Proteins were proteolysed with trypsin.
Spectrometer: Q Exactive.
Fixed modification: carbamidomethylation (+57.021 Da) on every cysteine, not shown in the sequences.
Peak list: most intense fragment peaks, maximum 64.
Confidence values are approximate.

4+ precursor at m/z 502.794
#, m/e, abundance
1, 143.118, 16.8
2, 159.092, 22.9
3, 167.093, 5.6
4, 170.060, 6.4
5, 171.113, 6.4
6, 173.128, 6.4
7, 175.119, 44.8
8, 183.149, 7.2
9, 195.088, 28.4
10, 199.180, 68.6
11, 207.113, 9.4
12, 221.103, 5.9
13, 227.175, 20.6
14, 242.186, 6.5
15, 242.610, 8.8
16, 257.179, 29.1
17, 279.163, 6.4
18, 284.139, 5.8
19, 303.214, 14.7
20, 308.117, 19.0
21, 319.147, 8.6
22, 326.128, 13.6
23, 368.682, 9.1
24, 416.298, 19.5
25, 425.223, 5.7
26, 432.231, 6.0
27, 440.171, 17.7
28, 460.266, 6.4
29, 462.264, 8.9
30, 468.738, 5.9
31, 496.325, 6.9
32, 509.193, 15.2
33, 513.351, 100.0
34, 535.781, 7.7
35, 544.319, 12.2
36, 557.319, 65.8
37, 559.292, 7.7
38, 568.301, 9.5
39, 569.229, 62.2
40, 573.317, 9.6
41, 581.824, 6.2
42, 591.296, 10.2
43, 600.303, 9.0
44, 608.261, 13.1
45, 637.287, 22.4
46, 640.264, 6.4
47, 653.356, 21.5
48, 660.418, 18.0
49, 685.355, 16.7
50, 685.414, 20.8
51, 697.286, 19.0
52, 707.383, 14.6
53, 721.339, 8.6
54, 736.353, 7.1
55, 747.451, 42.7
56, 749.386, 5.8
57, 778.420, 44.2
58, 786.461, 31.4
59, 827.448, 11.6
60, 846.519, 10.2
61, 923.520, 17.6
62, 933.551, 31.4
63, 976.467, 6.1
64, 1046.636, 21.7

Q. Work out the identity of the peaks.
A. y1 (175.119), a2 (199.180), b2 (227.175), y4^2+ (257.179), y2 (303.214), y3 (416.298), b7^2+ (432.231), y4-NH3 (496.325), internal PCNH (509.193), y4 (513.351), b10^2+ (581.824), internal PCNHV (608.261), y5 (660.418), y6 (747.451), y14^2+ (827.448), y7 (846.519), y8 (933.551), y9 (1046.636)

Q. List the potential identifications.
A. IIKPCNHVLSVSFPIKR
Posterior probability: 0.99
Not ruled out: none
Probably co-isolated: HGMWGAGLEM(ox)HTKPWVR, 4+, precursor 503.00. Ions: b2 (195.088), b3 (326.128), y3 (460.266), y4 (557.319), b5 (569.229), b6 (640.264), y5 (685.414), b7 (697.286), y6 (786.461), y7 (923.520)